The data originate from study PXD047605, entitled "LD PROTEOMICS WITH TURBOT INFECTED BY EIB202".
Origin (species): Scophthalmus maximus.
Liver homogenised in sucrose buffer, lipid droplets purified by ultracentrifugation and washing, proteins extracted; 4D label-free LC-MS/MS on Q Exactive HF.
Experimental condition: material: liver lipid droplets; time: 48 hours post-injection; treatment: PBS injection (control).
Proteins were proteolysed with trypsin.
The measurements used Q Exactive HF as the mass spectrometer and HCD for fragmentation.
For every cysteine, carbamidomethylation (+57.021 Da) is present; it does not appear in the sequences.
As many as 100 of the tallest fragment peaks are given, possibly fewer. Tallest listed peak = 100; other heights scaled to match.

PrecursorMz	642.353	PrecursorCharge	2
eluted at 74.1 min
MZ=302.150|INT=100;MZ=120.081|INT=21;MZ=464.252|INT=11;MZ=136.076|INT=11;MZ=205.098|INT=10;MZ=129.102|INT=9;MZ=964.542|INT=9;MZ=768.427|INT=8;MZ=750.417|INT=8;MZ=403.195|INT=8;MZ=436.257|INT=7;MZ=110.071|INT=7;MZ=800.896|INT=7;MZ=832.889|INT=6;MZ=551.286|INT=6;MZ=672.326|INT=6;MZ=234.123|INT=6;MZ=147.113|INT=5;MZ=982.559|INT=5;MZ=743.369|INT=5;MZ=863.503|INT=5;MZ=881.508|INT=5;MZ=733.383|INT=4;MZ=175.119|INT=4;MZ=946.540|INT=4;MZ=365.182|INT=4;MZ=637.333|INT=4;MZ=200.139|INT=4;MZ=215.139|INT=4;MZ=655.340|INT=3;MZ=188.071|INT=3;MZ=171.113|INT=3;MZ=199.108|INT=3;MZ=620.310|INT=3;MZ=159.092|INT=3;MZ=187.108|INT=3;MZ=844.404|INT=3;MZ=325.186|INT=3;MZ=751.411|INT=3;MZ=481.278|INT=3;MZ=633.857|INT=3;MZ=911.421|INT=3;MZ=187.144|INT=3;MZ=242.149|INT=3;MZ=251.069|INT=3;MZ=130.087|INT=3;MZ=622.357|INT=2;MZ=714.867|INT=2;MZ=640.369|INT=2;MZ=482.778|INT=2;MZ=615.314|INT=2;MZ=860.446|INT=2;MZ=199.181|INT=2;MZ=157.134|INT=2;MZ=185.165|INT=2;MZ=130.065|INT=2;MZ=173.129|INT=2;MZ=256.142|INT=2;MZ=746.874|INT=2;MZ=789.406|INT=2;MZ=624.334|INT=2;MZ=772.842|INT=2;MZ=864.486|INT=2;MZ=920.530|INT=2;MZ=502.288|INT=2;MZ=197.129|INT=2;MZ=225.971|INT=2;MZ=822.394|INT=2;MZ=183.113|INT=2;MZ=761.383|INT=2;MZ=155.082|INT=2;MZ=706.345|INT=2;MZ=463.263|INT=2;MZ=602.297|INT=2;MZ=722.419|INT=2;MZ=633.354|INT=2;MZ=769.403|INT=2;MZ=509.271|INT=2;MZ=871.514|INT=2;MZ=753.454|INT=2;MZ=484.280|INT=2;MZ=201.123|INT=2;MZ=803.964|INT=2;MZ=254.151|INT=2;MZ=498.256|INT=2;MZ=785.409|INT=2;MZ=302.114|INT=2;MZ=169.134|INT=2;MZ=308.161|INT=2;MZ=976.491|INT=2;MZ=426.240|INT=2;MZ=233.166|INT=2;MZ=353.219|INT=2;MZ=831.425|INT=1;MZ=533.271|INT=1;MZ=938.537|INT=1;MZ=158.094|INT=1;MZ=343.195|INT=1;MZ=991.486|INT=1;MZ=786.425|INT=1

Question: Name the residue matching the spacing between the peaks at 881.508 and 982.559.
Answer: The two peaks differ by 101.051; this matches threonine (T), residue mass 101.048.

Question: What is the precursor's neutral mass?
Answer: Result 1282.691 Da; calc: (m/z − 1.00728) × 2.

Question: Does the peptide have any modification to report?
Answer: Nope.

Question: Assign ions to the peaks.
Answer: 159.092 imm. W, 169.134 internal-PV-CO, 171.113 internal-TP-CO, 173.129 internal-SI-CO, 183.113 internal-SI-H2O, 187.108 internal-VS, 187.144 internal-IT-CO, 197.129 internal-PV, 199.108 internal-TP, 201.123 internal-SI, 205.098 y1, 215.139 internal-IT, 254.151 internal-PVG, 302.150 y2, 308.161 b3-NH3, 325.186 b3, 343.195 internal-VGVS, 353.219 internal-PVGV, 365.182 b4-NH3, 403.195 y3, 463.263 b5-H2O, 464.252 b5-NH3, 481.278 b5, 551.286 b6-NH3, 633.354 parent-H2O^2+, 637.333 b7-H2O, 655.340 b7, 750.417 b8-H2O, 768.427 b8, 863.503 b9-H2O, 864.486 b9-NH3, 881.508 b9, 964.542 b10-H2O, 982.559 b10

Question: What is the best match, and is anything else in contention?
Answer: QPVGVSSIITPW
How sure: high, 99%
Close rivals: none in contention